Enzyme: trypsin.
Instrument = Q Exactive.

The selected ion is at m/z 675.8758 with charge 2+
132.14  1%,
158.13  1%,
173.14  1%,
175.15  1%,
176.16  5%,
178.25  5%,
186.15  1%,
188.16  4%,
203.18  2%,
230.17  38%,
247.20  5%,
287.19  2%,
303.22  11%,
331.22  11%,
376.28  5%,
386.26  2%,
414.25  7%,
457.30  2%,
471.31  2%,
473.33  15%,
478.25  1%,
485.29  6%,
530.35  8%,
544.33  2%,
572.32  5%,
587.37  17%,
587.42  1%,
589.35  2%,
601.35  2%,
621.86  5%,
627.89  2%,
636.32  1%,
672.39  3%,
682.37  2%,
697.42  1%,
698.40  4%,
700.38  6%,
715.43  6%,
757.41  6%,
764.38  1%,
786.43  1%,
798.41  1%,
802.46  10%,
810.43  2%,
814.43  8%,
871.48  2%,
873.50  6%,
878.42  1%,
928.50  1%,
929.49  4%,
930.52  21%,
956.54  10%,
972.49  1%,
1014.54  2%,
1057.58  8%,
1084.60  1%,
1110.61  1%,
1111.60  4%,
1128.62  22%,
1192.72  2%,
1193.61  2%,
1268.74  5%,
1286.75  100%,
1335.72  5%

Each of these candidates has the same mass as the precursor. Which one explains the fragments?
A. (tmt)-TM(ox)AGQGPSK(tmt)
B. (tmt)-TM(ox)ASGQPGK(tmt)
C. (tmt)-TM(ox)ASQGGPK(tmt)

Answer: C ((tmt)-TM(ox)ASQGGPK(tmt)).

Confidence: 0.99
Marked peaks:
  376.28 y1
  473.33 y2
  530.35 y3
  587.37 y4
  715.43 y5
  802.46 y6
  873.50 y7
  331.22 b1
  478.25 b2
  636.32 b4
  764.38 b5
  878.42 b7
  698.40 y5-NH3
  956.54 y8-CH4SO
  414.25 b2-CH4SO
  485.29 b3-CH4SO
  572.32 b4-CH4SO
  700.38 b5-CH4SO
  757.41 b6-CH4SO
  814.43 b7-CH4SO
  303.22 a1
  230.17 cleaved tag